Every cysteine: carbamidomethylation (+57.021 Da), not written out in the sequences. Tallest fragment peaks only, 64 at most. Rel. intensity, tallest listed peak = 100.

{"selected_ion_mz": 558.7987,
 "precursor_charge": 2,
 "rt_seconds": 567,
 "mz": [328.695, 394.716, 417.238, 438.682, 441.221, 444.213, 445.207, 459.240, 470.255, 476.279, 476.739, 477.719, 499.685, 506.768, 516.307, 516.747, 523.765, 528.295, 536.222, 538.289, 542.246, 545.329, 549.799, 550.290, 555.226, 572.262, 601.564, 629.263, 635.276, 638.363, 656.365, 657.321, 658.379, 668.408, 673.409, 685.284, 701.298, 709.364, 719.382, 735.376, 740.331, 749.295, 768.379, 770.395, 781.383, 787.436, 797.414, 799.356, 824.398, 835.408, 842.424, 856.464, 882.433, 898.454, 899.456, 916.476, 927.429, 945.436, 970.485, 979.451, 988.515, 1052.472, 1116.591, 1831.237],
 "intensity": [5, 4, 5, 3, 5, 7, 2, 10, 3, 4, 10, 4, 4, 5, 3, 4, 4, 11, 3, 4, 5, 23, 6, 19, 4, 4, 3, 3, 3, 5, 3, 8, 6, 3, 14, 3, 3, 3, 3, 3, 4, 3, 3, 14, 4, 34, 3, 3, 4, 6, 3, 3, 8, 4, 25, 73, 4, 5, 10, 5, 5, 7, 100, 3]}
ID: SLENQELRK
Estimated confidence: very high
PTMs: none
Chemical formula: C46H81N15O17
Bond coverage: 5 of 8
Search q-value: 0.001
Precursor neutral mass: 1115.583 Da
Order not fixed by the main ion series: S1-L2, N4-Q5, L7-R8
What each peak is: b8-H2O(2+) 476.739 | y8-NH3(2+) 506.768 | y4 545.329 | precursor-H2O(2+) 549.799 | precursor-NH3(2+) 550.290 | b5 572.262 | y5-NH3 656.365 | b6 701.298 | y6 787.436 | y7-NH3 899.456 | y7 916.476 | b8 970.485 | precursor 1116.591

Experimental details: Cleavage enzyme: trypsin. The measurements were made on timsTOF Pro.